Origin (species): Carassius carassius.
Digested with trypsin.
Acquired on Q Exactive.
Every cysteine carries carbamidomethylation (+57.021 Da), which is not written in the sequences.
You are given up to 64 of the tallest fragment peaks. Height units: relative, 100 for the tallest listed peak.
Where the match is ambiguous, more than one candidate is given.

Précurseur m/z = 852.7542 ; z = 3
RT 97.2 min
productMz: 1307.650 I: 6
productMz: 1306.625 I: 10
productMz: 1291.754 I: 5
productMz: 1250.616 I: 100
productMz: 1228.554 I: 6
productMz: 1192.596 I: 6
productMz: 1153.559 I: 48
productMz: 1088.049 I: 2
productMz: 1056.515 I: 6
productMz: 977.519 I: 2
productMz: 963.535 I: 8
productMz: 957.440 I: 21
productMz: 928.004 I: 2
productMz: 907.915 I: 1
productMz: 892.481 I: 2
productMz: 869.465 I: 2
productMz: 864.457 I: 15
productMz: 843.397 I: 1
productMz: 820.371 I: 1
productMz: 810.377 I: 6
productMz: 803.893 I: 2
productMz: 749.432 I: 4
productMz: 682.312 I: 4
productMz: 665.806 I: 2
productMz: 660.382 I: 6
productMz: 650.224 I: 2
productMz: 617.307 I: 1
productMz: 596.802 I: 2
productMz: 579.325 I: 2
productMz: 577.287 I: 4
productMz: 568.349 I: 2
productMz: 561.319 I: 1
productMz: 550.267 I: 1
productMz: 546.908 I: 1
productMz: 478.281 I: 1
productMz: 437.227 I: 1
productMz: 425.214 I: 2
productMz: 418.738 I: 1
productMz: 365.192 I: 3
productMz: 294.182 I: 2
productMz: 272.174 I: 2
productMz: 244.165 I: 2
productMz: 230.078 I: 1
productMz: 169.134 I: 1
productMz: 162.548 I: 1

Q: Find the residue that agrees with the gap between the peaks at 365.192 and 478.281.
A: The gap is 113.089, which matches leucine or isoleucine (L/I), residue mass 113.084.

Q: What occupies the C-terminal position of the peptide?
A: Arginine (R).

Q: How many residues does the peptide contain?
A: 22 amino acid residues.

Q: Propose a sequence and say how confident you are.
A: NIHLTVADVNDNPPVFQEQSYR (prob. 99%)

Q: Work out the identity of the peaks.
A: [(1250.616, "y10"), (1153.559, "y9"), (957.440, "y7"), (864.457, "b8"), (1306.625, "b12"), (963.535, "b9"), (1056.515, "y8"), (810.377, "y6"), (660.382, "b6-H2O"), (1192.596, "b11"), (577.287, "y9^2"), (749.432, "b7"), (682.312, "y5"), (365.192, "b3"), (294.182, "internal-PPV"), (579.325, "b5"), (425.214, "y3"), (596.802, "b11^2"), (617.307, "y10-NH3^2"), (478.281, "b4"), (561.319, "b5-H2O"), (230.078, "internal-ND")]

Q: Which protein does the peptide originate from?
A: Protocadherin beta-15-like (LOC113113629, A0A6P6QQI2, Carassius auratus), residues 425 to 446; it is shared, with other genes numbering 1.

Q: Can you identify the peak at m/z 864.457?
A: At m/z 864.457 the ion is b8, which denotes the first 8 residues (NIHLTVAD), charge 1+.

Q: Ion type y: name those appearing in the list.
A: y3, y5, y6, y7, y8, y9 and y10.